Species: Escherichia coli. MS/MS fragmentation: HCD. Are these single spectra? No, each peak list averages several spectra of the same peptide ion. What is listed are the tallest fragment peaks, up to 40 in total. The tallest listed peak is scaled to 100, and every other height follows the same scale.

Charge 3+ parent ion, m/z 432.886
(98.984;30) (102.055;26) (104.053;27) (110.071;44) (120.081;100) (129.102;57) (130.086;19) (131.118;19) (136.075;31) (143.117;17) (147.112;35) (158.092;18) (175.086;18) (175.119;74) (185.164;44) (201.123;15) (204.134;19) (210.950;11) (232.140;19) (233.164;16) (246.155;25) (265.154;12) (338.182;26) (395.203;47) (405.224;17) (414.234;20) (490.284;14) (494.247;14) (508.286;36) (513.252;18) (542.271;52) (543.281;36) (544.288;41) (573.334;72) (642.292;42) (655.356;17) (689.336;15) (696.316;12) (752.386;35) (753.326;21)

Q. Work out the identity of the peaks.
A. {"102.06": "Imm-E", "120.08": "Imm-F", "158.09": "y1-NH3", "175.12": "y1", "232.14": "y2", "395.20": "y3", "513.25": "b5", "542.27": "y4", "543.28": "y4 M+1", "642.29": "b6", "655.36": "y5"}

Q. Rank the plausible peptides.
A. NRANGELFYGR
Match probability: 0.99
Other candidates: nothing close

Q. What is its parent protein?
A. Cystathionine beta-lyase MetC (metC, P06721), residues 48 to 58.